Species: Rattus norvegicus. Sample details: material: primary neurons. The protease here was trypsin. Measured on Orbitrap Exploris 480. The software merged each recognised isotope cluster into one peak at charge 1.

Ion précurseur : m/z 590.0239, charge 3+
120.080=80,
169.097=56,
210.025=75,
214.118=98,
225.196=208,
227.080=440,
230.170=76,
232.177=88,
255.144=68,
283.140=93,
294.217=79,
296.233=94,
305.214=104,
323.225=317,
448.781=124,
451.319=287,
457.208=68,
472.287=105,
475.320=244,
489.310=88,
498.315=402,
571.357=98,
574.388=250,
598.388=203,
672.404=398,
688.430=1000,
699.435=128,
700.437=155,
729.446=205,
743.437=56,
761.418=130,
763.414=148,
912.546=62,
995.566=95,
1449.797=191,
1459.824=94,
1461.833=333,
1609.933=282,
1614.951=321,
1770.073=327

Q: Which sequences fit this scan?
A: [TMTpro]-GLVNPANVTFK[TMTpro]
How sure: 0.99

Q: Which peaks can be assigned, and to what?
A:
120.080 → imm F
283.140 → int NPA
305.214 → whole tag
451.319 → y1+
475.320 → b2+
574.388 → b3+
598.388 → y2+
688.430 → b4+
699.435 → y3+
912.546 → y5+